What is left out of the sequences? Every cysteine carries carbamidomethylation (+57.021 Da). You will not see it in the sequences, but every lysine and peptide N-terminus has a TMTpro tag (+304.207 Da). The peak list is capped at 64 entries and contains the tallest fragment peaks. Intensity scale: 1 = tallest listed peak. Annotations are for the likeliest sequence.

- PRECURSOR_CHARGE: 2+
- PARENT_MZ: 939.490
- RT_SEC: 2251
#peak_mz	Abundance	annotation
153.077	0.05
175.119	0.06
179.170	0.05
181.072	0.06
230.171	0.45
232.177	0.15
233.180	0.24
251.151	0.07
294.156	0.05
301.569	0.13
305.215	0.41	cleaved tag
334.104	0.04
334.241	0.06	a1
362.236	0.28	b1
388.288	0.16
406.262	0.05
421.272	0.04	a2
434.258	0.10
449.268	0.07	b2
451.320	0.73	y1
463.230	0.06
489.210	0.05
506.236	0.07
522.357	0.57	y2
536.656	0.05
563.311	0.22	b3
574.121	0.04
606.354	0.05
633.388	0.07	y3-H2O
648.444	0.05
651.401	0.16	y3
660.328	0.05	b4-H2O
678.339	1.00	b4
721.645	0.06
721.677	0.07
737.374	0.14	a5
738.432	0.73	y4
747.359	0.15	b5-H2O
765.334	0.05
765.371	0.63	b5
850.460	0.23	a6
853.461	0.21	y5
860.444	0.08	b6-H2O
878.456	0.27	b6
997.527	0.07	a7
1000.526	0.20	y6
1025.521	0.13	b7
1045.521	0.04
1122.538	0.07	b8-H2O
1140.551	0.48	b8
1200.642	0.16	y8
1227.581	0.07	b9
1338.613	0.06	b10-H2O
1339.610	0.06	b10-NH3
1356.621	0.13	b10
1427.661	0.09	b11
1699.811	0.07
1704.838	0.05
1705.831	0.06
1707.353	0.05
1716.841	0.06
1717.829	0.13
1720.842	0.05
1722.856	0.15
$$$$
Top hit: GSNDSIFDSEAK (very strong)
Modifications: only the fixed ones
Elemental formula: C68[13C]14H130N16[15N]4O29
Calculated mass: 1876.9664 Da
Source protein: Phosphatidylinositol transfer protein, cytoplasmic 1 (Pitpnc1, A0A8I6A182)
Protein positions: 118-129
Order not shown by the fragments: none

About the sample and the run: Sample from Rattus norvegicus. Sample details: material: whole brain. Proteolysis was carried out with trypsin. Fragmentation: HCD; instrument: Orbitrap Fusion.